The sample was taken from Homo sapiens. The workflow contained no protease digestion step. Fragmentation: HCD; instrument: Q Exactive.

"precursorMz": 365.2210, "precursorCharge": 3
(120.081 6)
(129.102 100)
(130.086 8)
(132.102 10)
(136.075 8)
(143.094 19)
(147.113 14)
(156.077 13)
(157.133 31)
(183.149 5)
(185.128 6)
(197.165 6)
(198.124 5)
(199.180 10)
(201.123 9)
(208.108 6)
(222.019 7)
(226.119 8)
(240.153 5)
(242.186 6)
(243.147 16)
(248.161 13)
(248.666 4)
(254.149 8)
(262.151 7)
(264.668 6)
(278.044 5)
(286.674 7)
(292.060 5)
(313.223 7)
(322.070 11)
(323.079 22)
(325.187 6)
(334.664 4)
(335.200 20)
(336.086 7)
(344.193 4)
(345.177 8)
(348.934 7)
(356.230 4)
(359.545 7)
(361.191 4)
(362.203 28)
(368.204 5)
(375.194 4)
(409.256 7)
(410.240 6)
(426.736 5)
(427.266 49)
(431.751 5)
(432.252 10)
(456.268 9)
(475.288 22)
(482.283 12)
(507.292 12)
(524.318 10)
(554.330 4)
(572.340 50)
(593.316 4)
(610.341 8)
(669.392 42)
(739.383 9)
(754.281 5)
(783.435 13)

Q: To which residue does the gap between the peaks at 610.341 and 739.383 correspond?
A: The spacing comes out at 129.042. That corresponds to glutamate (E), residue mass 129.043.

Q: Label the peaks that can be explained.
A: 156.077 y1, 482.283 y4, 610.341 y5, 739.383 y6, 426.736 y7++, 242.186 b2, 669.392 b6, 335.200 b6++, 593.316 y5-NH3, 361.191 y6-H2O++, 359.545 precursor-NH3+++

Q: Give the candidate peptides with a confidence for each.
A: KLLEQGLRH
Certainty: almost certain
Could also be: none close
Another precursor seems to contribute: ALKNPPINTK, 3+, precursor 365.89. Ions: 147.113 y1, 185.128 b2, 248.161 y2, 313.223 b3, 362.203 y3, 427.266 b4, 475.288 y4, 524.318 b5, 572.340 y5, 783.435 y7